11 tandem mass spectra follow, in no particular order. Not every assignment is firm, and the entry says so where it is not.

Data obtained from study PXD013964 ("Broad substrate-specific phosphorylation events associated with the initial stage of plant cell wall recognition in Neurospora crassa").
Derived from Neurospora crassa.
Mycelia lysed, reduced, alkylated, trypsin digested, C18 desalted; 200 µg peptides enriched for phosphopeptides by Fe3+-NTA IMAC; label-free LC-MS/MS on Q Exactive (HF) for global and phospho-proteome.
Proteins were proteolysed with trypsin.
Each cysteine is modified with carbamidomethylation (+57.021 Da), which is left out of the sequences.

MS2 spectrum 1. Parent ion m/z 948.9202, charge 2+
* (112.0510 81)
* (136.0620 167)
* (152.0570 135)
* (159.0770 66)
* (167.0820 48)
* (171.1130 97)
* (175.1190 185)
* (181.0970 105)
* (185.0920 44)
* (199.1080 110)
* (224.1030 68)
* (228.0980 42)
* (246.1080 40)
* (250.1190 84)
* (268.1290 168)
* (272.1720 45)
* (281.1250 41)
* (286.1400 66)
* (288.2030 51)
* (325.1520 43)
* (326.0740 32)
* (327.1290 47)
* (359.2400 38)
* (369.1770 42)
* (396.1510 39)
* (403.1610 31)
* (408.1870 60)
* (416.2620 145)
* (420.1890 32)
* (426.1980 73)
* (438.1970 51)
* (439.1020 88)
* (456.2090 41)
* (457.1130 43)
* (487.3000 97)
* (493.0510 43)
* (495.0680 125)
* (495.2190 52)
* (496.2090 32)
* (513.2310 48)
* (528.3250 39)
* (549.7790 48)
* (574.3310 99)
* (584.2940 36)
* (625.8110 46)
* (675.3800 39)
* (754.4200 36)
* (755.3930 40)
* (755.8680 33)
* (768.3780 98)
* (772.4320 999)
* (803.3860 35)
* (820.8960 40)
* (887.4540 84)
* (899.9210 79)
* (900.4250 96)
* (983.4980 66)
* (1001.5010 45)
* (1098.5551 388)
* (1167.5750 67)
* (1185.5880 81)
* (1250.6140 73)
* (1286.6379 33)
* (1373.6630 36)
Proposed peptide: TGS(+79.97)PTSTSPNDPTSAGAIR
Conf.: high
Could also be: TGSPT(+79.97)STSPNDPTSAGAIR (very low)
Localization is not certain.
Elemental formula: C73H122N23O34P
Mass error: -0.2 ppm
Bond coverage: 16 of 18
Order taken from the database: T1-G2, P4-T5
Explained peaks (best match): 159.0770: b2; 167.0820: internal SP-H2O; 171.1130: internal PT-CO; 175.1190: y1; 181.0970: internal PT-H2O; 185.0920: internal SP; 199.1080: internal PT; 228.0980: b3-H3PO4; 268.1290: internal PTS-H2O; 286.1400: internal PTS; 288.2030: y2; 325.1520: b4-H3PO4; 326.0740: b3; 327.1290: internal PND; 359.2400: y3; 416.2620: y4; 426.1980: b5-H3PO4; 487.3000: y5; 513.2310: b6-H3PO4; 549.7790: y11++; 574.3310: y6; 584.2940: y12-H2O++; 675.3800: y7; 754.4200: y8-H2O; 772.4320: y8; 820.8960: y17-H3PO4++; 887.4540: y9; 983.4980: y10-H2O; 1001.5010: y10; 1098.5551: y11; 1167.5750: y12-H2O; 1185.5880: y12; 1286.6379: y13; 1373.6630: y14

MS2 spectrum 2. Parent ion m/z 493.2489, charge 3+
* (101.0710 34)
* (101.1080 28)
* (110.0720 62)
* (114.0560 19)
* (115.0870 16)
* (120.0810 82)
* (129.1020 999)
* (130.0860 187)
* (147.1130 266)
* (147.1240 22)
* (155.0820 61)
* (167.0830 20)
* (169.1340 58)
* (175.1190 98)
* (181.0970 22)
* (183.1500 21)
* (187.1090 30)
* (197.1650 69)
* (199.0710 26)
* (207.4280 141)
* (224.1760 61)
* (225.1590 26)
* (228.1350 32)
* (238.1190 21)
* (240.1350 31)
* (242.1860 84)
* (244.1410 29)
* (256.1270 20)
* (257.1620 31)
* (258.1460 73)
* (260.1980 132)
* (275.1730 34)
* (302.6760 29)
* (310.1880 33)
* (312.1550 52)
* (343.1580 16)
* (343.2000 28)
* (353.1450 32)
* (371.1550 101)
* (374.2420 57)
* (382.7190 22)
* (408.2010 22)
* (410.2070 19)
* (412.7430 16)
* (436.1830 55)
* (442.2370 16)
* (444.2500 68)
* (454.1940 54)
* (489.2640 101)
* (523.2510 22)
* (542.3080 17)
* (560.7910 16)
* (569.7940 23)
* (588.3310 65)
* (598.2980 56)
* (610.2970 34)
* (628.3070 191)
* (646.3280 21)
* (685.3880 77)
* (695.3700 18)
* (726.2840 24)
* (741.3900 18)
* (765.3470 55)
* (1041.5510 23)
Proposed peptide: KLPGTDT(+79.97)PVDVQK
Conf.: high
Could also be: KLPGT(+79.97)DTPVDVQK (very low)
Localization is not certain.
Elemental formula: C61H105N16O24P
Mass error: +1.6 ppm
Bond coverage: 7 of 12
Order taken from the database: K1-L2, P3-T7
Explained peaks (best match): 101.0710: Imm-Q; 101.1080: a1; 129.1020: y1-H2O; 130.0860: y1-NH3; 147.1130: y1; 224.1760: b2-H2O; 225.1590: b2-NH3; 238.1190: internal PGT-H2O; 242.1860: b2; 256.1270: internal PGT; 257.1620: y2-H2O; 258.1460: y2-NH3; 275.1730: y2; 312.1550: internal PVD; 343.2000: y6++; 371.1550: internal PGTD; 374.2420: y3; 442.2370: y8-H3PO4++; 489.2640: y4; 569.7940: y11-H3PO4++; 588.3310: y5; 685.3880: y6; 695.3700: b7-H3PO4

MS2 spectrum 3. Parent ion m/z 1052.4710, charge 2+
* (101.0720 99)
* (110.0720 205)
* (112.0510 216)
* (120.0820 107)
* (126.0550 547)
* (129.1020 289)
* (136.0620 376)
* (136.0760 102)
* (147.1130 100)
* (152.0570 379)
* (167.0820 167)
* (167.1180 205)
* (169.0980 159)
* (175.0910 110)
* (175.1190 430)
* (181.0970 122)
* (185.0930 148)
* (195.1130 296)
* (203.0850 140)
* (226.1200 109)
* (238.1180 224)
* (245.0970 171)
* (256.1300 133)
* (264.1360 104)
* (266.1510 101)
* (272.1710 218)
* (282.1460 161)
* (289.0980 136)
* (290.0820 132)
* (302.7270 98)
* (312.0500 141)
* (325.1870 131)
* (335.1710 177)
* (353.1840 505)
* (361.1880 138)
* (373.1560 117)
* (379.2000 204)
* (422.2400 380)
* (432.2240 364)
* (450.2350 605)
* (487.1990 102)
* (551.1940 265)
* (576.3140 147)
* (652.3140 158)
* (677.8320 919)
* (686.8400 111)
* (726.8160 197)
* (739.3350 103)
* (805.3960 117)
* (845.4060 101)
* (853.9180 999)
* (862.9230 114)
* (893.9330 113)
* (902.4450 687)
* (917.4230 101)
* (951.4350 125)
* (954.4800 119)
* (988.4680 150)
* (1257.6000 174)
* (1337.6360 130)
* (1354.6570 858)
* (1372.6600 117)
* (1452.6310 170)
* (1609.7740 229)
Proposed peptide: AMPPPSAPPTAAAMTNAANS(+79.97)R
Conf.: moderate
Could also be: AMPPPSAPPTAAAMT(+79.97)NAANSR (very low)
Localization is not certain.
Explained peaks (best match): 175.0910: a2; 175.1190: y1; 203.0850: b2; 238.1180: internal PSA-H2O; 256.1300: internal PSA; 264.1360: internal PPS-H2O; 266.1510: internal APP; 282.1460: internal PPS; 353.1840: internal PPSA; 379.2000: internal PPPS; 450.2350: internal PPPSA; 652.3140: b7; 677.8320: y14-H3PO4++; 726.8160: y14++; 805.3960: y17-H3PO4++; 853.9180: y18-H3PO4++; 902.4450: y19-H3PO4++; 917.4230: y9-H3PO4; 951.4350: y19++; 988.4680: y10-H3PO4; 1257.6000: y13-H3PO4; 1354.6570: y14-H3PO4; 1452.6310: y14; 1609.7740: y17-H3PO4

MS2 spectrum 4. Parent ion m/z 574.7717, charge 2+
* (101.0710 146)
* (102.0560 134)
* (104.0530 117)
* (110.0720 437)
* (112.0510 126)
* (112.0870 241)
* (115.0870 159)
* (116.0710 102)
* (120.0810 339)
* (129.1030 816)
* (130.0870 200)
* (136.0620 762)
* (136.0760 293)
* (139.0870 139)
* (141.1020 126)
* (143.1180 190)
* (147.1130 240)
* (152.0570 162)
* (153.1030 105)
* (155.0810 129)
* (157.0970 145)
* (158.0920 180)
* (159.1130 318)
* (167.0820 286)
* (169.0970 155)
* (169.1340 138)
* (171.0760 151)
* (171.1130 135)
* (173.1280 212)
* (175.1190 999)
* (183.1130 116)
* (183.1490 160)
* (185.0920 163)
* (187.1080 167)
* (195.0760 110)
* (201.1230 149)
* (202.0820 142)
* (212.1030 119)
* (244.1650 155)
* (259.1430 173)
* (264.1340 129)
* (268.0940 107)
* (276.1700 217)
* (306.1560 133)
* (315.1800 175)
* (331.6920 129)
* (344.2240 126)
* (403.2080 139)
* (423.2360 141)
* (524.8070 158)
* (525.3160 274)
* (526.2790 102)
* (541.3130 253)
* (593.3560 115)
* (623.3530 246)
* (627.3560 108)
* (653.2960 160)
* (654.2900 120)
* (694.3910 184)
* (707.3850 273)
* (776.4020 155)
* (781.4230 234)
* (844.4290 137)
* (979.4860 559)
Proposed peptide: VST(+79.97)SASLFTR
Conf.: low
Could also be: VS(+79.97)TSASLFTR (low)
Localization is not certain.
Explained peaks (best match): 112.0870: Imm-R-NH3; 120.0810: Imm-F; 158.0920: y1-NH3; 159.1130: a2; 169.0970: b2-H2O; 175.1190: y1; 187.1080: b2; 259.1430: y2-NH3; 276.1700: y2; 423.2360: y3; 623.3530: y5; 694.3910: y6; 781.4230: y7

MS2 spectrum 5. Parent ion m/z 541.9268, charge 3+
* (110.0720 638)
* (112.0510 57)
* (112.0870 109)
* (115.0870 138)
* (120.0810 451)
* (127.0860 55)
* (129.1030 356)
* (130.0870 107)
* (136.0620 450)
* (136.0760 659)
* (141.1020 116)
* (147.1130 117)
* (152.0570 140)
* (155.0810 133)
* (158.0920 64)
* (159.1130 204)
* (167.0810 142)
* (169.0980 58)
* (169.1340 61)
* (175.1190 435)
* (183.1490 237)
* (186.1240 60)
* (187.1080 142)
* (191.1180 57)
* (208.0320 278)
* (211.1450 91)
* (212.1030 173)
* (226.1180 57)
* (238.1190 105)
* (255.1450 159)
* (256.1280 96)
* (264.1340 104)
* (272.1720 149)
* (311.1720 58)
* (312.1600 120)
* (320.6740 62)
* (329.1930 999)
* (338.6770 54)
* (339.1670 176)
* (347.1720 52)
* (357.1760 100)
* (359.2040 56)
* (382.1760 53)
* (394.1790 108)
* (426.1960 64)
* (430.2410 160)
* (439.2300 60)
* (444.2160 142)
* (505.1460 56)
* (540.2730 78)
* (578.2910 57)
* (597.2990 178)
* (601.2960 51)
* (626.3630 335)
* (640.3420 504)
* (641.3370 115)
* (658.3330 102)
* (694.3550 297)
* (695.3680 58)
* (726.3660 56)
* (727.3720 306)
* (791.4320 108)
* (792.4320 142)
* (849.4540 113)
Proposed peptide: LPNGASHGPS(+79.97)PVASPR
Conf.: very high
Could also be: none in contention
Elemental formula: C66H107N22O24P
Mass error: +1.2 ppm
Bond coverage: 7 of 15
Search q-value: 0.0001
Order taken from the database: L1-P2, N3-S6, H7-S10, P11-V12
Explained peaks: 110.0720: Imm-H; 112.0870: Imm-R-NH3; 158.0920: y1-NH3; 175.1190: y1; 183.1490: a2; 211.1450: b2; 238.1190: internal ASP-H2O; 255.1450: y2-NH3; 256.1280: internal ASP; 272.1720: y2; 359.2040: y3; 430.2410: y4; 540.2730: b6; 626.3630: y6; 658.3330: y14-H3PO4++; 792.4320: y8-H3PO4; 849.4540: y9-H3PO4

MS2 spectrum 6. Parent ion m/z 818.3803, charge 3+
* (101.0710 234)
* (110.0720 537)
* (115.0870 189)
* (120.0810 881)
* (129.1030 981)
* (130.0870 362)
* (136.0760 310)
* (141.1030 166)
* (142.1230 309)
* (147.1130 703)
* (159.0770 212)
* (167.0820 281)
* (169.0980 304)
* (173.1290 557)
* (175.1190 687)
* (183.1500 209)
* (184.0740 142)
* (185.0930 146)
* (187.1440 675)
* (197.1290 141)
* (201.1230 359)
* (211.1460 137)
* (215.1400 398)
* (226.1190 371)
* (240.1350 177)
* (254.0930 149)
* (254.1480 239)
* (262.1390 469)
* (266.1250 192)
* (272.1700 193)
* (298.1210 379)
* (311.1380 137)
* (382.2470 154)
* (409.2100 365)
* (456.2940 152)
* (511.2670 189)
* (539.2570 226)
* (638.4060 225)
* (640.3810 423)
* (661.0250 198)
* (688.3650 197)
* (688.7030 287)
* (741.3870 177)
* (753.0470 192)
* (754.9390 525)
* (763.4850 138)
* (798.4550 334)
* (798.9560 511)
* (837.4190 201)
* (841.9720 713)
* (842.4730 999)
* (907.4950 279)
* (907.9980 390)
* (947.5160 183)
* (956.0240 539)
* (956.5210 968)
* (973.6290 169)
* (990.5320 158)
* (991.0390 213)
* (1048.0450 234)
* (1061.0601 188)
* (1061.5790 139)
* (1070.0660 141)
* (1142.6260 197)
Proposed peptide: TVSNHQASPSVGGARS(+79.97)PSMLFDK
Conf.: low
Could also be: TVSNHQAS(+79.97)PSVGGARSPSMLFDK (very low); TVSNHQASPS(+79.97)VGGARSPSMLFDK (very low)
Localization is not certain.
Explained peaks (best match): 101.0710: Imm-Q; 110.0720: Imm-H; 120.0810: Imm-F; 129.1030: y1-H2O; 130.0870: y1-NH3; 147.1130: y1; 173.1290: a2; 201.1230: b2; 262.1390: y2; 409.2100: y3; 539.2570: b5; 837.4190: y7

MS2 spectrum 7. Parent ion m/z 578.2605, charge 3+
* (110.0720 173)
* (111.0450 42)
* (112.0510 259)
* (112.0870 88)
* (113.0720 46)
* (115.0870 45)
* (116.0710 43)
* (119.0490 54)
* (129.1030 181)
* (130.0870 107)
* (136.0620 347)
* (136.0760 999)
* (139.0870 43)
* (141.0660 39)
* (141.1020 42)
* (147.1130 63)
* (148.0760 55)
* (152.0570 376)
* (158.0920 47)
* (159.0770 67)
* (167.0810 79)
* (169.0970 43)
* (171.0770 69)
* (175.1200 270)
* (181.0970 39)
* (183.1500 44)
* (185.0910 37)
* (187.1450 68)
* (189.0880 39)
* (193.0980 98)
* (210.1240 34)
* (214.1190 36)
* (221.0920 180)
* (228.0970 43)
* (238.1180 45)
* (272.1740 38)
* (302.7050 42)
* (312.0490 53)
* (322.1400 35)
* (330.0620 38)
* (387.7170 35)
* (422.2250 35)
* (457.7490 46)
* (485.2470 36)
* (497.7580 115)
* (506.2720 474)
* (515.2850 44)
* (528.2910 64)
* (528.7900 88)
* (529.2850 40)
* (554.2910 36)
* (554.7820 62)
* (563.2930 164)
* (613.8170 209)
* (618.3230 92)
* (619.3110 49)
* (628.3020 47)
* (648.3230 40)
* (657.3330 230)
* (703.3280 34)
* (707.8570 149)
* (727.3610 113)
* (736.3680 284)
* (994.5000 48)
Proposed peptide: YGTSTNPAS(+79.97)RPSTASR
Conf.: very high
Could also be: none in contention
Elemental formula: C67H110N23O29P
Mass error: +1.1 ppm
Bond coverage: 5 of 15
Order taken from the database: Y1-G2, S4-S9, P11-S15
Explained peaks: 112.0870: Imm-R-NH3; 136.0760: Imm-Y; 141.0660: internal GT-H2O; 141.1020: internal PA-CO; 158.0920: y1-NH3; 159.0770: internal GT; 167.0810: internal PS-H2O; 169.0970: internal PA; 171.0770: internal TS-H2O; 175.1200: y1; 185.0910: internal PS; 189.0880: internal TS; 193.0980: a2; 221.0920: b2; 322.1400: b3; 387.7170: y7++; 422.2250: y8-H3PO4++; 457.7490: y9-H3PO4++; 506.2720: y10-H3PO4++; 563.2930: y11-H3PO4++; 613.8170: y12-H3PO4++; 618.3230: y6; 657.3330: y13-H3PO4++; 707.8570: y14-H3PO4++; 736.3680: y15-H3PO4++

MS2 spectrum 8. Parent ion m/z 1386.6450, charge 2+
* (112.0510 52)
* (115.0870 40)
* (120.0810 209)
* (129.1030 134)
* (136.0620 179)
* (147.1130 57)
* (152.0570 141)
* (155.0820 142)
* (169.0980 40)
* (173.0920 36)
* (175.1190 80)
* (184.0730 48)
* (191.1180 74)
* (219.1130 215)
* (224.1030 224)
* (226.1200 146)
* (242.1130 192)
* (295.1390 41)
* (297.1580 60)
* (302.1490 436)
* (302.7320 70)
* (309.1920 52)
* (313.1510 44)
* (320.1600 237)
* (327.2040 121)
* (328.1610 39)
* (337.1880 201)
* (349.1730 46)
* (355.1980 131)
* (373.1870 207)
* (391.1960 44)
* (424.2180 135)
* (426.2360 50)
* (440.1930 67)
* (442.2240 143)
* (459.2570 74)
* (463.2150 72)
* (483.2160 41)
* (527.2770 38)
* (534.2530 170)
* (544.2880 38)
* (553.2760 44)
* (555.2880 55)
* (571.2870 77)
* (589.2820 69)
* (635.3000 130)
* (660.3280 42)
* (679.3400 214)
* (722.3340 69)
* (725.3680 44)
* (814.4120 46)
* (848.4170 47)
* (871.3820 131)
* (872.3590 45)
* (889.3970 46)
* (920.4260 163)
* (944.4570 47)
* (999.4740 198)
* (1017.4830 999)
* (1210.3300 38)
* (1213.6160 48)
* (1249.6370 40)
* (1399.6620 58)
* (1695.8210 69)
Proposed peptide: AFTAPGSLSFPGAAGELT(+79.97)PPTSTANSDK
Conf.: very high
Could also be: none in contention
Elemental formula: C118H183N30O45P
Mass error: +2.3 ppm
Bond coverage: 11 of 27
Order taken from the database: A1-F2, P5-T18, P20-T21, S26-D27
Explained peaks: 120.0810: Imm-F; 129.1030: y1-H2O; 147.1130: y1; 155.0820: internal PG; 169.0980: internal AP; 173.0920: internal TA; 191.1180: a2; 219.1130: b2; 224.1030: internal PGS-H2O; 226.1200: internal APG; 242.1130: internal PGS; 297.1580: internal PGAA; 302.1490: b3-H2O; 313.1510: internal APGS; 320.1600: b3; 349.1730: y3; 355.1980: internal PGSL; 373.1870: b4-H2O; 391.1960: b4; 463.2150: y4; 534.2530: y5; 635.3000: y6; 722.3340: y7; 814.4120: b9-H2O; 848.4170: y18-H3PO4++; 920.4260: y9; 999.4740: y10-H2O; 1017.4830: y10; 1213.6160: y12-H3PO4; 1399.6620: y14-H3PO4; 1695.8210: y18-H3PO4

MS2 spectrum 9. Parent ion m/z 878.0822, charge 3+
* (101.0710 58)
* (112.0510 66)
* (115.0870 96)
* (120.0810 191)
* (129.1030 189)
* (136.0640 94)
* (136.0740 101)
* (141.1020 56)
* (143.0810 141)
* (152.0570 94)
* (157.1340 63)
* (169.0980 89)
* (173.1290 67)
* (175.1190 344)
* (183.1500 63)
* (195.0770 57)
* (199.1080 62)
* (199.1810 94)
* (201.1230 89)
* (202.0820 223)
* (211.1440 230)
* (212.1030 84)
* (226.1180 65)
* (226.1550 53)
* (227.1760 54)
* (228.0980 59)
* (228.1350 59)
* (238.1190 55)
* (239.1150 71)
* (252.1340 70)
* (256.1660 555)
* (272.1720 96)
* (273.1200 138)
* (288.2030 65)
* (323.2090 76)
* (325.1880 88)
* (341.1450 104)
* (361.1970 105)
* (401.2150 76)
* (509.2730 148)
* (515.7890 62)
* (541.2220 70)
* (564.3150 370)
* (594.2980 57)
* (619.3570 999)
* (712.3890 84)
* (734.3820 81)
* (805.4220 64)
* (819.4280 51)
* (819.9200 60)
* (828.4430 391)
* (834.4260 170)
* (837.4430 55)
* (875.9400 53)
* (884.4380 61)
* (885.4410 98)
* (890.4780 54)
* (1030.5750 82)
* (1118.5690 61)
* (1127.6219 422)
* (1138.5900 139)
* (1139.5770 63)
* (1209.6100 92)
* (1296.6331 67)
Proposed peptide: AALLNGDET(+79.97)PAGDAEPPKADPTFVR
Conf.: high
Could also be: none in contention
Elemental formula: C111H175N30O42P
Mass error: +1.1 ppm
Bond coverage: 9 of 24
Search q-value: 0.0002
Order taken from the database: L4-T9, P10-E15, P17-K18, P21-V24
Explained peaks: 115.0870: a2; 120.0810: Imm-F; 141.1020: internal PA-CO; 143.0810: b2; 169.0980: internal PA; 175.1190: y1; 199.1080: internal PT; 199.1810: internal LL-CO; 226.1180: internal PAG; 226.1550: internal PK; 227.1760: internal LL; 228.1350: internal LN; 256.1660: b3; 323.2090: internal PPK; 341.1450: internal PAGD; 509.2730: internal PPKAD; 515.7890: y9++; 541.2220: internal PAGDAE; 564.3150: y10++; 619.3570: y5; 734.3820: y6; 805.4220: y7; 834.4260: y16++; 875.9400: y17-H3PO4++; 1030.5750: y9; 1127.6219: y10

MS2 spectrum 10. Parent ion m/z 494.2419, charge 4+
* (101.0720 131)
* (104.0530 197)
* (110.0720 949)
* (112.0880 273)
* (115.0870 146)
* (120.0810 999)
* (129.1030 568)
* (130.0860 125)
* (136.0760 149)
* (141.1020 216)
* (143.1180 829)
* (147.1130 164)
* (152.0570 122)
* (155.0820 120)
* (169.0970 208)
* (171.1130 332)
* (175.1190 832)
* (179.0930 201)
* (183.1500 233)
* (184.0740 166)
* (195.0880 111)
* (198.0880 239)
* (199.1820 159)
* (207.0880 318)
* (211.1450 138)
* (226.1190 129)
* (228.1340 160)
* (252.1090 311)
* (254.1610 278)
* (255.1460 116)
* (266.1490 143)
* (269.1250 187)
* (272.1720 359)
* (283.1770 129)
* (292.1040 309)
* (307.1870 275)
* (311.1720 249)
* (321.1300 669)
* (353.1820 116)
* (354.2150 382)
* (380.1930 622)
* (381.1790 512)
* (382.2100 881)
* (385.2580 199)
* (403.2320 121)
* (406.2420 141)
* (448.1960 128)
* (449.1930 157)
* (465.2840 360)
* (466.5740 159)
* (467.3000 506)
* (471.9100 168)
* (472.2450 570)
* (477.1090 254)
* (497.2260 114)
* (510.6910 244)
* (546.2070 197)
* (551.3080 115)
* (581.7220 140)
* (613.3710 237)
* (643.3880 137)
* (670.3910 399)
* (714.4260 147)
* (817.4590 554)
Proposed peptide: RES(+79.97)EVSHDAALGASVIPR
Conf.: low
Could also be: RESEVS(+79.97)HDAALGASVIPR (low)
Localization is not certain.
Explained peaks (best match): 110.0720: Imm-H; 112.0880: Imm-R-NH3; 175.1190: y1; 254.1610: y2-H2O; 255.1460: y2-NH3; 269.1250: b2-NH3; 272.1720: y2; 385.2580: y3; 467.3000: y4-NH3; 497.2260: b9-H3PO4++; 510.6910: b8++; 546.2070: b9++; 581.7220: b10++

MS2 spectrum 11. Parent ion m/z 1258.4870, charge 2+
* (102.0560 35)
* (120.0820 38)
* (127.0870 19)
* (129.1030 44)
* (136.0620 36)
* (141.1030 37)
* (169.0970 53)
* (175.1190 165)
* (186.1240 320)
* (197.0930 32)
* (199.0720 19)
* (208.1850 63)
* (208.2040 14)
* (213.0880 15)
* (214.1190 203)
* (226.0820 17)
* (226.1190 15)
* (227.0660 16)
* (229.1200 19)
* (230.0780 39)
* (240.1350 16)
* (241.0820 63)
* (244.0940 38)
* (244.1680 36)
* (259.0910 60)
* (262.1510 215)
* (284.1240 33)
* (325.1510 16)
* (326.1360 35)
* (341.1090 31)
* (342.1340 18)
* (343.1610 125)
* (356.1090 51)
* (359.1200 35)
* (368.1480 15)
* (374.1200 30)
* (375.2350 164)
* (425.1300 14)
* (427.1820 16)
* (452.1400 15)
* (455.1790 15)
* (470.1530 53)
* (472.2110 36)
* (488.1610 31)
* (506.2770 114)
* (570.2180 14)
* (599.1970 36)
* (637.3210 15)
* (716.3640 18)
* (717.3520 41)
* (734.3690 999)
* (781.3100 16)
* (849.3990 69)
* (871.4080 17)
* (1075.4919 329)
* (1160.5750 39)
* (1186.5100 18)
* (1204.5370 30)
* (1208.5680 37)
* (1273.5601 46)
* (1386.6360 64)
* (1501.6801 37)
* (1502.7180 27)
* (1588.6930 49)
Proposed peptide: NVEEDNESDLS(+79.97)EPEDPMMLSR
Conf.: high
Could also be: none in contention
Elemental formula: C97H155N26O46PS2
Mass error: -6.9 ppm
Bond coverage: 11 of 20
Order taken from the database: N1-V2, E4-S11, P13-E14
Explained peaks: 102.0560: Imm-E; 175.1190: y1; 186.1240: a2; 197.0930: b2-NH3; 213.0880: internal DP; 214.1190: b2; 226.0820: internal NE-H2O; 229.1200: internal VE; 230.0780: internal DN; 241.0820: internal EE-H2O; 244.0940: internal NE; 259.0910: internal EE; 262.1510: y2; 325.1510: b3-H2O; 326.1360: b3-NH3; 341.1090: internal EDN-H2O; 343.1610: b3; 356.1090: internal EED-H2O; 359.1200: internal EDN; 374.1200: internal EED; 375.2350: y3; 455.1790: b4-NH3; 488.1610: internal EEDN; 506.2770: y4; 637.3210: y5; 716.3640: y6-H2O; 734.3690: y6; 849.3990: y7; 1075.4919: y9; 1204.5370: y10; 1273.5601: y11-H3PO4; 1386.6360: y12-H3PO4; 1501.6801: y13-H3PO4; 1588.6930: y14-H3PO4